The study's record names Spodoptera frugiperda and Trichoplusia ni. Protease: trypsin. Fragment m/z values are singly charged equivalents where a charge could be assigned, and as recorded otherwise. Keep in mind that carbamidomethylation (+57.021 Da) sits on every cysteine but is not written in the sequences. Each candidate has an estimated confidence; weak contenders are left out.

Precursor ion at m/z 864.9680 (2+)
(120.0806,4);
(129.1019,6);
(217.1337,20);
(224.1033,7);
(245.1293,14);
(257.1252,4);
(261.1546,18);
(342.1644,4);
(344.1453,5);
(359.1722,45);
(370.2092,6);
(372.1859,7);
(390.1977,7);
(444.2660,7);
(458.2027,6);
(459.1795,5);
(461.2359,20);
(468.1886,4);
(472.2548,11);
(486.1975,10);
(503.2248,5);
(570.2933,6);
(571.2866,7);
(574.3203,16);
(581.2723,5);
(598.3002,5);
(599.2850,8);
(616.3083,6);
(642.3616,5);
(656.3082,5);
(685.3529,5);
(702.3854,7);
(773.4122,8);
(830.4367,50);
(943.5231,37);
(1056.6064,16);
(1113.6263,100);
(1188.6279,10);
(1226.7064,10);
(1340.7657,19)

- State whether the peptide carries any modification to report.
  No, nothing to report.

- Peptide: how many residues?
  The peptide is 17 residues long.

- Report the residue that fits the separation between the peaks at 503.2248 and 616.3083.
  That is a gap of 113.0835, so it matches leucine or isoleucine (L/I) (residue mass 113.0841).

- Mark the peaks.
  y11+: 1113.6263
y8+: 830.4367
int(PFN): 359.1722
y9+: 943.5231
int(PF-CO): 217.1337
y4+: 461.2359
y13+: 1340.7657
y2+: 261.1546
y5+: 574.3203
y10+: 1056.6064
int(PF): 245.1293
int(PFNI): 472.2548
y12+: 1226.7064
b5-NH3+: 486.1975
y7+: 773.4122
b6-NH3+: 599.2850
y6+: 702.3854
y3+: 390.1977
b3-H2O+: 224.1033
y3-H2O+: 372.1859
int(IGAQ): 370.2092
y1-H2O+: 129.1019
b6+: 616.3083
b7-NH3+: 656.3082
b6-H2O+: 598.3002
y6-NH3+: 685.3529
int(PFNIGL): 642.3616
b5+: 503.2248
Imm-F: 120.0806
int(GAQ): 257.1252

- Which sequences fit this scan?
  GSPFNIGLIGAQLAENK, confident